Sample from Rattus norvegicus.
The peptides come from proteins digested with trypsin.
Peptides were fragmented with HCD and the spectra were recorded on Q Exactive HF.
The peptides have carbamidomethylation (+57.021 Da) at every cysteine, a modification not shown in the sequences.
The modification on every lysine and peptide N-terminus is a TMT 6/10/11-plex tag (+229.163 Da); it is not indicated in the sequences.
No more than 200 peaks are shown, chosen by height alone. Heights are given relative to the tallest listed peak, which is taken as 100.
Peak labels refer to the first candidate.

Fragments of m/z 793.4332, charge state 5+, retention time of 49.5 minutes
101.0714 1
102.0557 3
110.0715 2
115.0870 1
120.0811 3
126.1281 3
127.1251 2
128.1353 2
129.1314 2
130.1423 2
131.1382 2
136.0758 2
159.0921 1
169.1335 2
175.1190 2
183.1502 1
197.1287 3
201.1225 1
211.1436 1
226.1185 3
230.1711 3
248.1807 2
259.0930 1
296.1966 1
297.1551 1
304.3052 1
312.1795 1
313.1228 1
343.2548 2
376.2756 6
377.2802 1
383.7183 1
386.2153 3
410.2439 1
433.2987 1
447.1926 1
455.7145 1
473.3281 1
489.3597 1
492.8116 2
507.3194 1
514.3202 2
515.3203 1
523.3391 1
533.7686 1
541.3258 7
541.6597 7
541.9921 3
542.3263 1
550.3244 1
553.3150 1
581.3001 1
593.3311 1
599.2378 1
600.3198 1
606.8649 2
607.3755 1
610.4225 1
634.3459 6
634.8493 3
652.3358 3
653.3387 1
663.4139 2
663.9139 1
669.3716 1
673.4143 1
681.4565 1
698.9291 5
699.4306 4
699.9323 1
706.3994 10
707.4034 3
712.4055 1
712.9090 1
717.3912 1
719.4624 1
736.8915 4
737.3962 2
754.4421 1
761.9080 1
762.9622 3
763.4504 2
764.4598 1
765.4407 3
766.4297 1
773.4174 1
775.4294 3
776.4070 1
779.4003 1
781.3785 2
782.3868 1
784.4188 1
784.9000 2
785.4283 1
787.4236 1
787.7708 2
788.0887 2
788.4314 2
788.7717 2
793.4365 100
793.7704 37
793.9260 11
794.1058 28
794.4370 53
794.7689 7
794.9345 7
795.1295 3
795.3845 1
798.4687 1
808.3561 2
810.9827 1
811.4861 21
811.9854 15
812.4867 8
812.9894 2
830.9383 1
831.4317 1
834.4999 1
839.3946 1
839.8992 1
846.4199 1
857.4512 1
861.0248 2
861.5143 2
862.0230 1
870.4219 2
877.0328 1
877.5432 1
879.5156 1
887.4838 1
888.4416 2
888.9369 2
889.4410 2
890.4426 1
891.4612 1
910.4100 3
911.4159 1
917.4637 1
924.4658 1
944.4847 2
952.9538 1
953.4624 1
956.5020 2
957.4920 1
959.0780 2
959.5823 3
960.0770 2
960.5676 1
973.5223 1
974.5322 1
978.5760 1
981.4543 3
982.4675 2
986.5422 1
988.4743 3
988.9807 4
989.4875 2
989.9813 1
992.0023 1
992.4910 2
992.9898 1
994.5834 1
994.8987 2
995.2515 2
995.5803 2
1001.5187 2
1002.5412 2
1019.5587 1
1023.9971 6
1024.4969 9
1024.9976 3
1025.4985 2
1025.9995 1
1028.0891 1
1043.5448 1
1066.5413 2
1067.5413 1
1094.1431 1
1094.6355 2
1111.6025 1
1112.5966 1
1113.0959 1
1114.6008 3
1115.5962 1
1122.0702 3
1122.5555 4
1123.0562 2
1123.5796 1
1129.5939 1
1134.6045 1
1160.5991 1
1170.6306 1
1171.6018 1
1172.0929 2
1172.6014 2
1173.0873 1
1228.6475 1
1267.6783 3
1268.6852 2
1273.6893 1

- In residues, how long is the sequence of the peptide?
  Number of residues: 34.

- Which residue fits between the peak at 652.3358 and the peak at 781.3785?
  Gap of 129.0427 observed, consistent with residue mass 129.0426 for glutamate (E).

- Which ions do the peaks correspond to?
  y1 +R at 175.1190 | y4 +PGG at 386.2153 | y7^2+ +QLK at 492.8116 | y8^2+ +D at 550.3244 | y9^2+ +I at 606.8649 | y10^2+ +L at 663.4139 | y11^2+ +A at 698.9291 | y12^2+ +Q at 762.9622 | y13^2+ +P at 811.4861 | y13^3+ at 541.3258 | y14^2+ +V at 861.0248 | y15^3+ +V at 607.3755 | y16^2+ +P at 959.0780 | y17^2+ +A at 994.5834 | y20^2+ +GAA at 1094.1431 | y27^3+ at 994.8987 | b3 +M[Oxidation]GF at 581.3001 | b4 +A at 652.3358 | b5 +E at 781.3785 | b6 +E at 910.4100 | b7 +A at 981.4543 | b13^2+ at 839.3946 | b16^2+ +VGA at 952.9538 | b17^2+ +A at 988.4743 | b18^2+ +A at 1023.9971 | b20^2+ +PV at 1122.0702 | b21^2+ +V at 1171.6018 | y12-NH3^2+ at 754.4421 | b6-CH4SO at 846.4199 | b7-CH4SO at 917.4637 | a7 at 953.4624 | p^5+ at 793.4365 | internal-PVV at 296.1966 | internal-PQA at 297.1551 | internal-PQAL at 410.2439 | immonium Q at 101.0714 | immonium E at 102.0557 | immonium H at 110.0715 | immonium F at 120.0811 | immonium Y at 136.0758 | tag ion at 230.1711 | reporter at 126.1281 | reporter at 127.1251 | reporter at 128.1353 | reporter at 129.1314 | reporter at 130.1423 | reporter at 131.1382 | y13^3+ 13C at 541.6597 | y13^3+ 13C2 at 541.9921 | y13^3+ 13C3 at 542.3263 | b4 13C at 653.3387 | y10^2+ 13C at 663.9139 | y11^2+ 13C at 699.4306 | y11^2+ 13C2 at 699.9323 | b5 13C at 782.3868 | y13^2+ 13C at 811.9854 | y13^2+ 13C2 at 812.4867 | y13^2+ 13C3 at 812.9894 | b13^2+ 13C at 839.8992 | b6 13C at 911.4159 | y16^2+ 13C at 959.5823 | y16^2+ 13C2 at 960.0770 | b17^2+ 13C at 988.9807 | b17^2+ 13C2 at 989.4875 | b17^2+ 13C3 at 989.9813 | b18^2+ 13C at 1024.4969 | b18^2+ 13C2 at 1024.9976 | b18^2+ 13C3 at 1025.4985 | y20^2+ 13C at 1094.6355

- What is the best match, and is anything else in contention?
  M[Oxidation]GFAEEAPYDAIHVGAAAPVVPQALIDQLKPGGR
Estimated confidence: 0.99
Other possibilities: none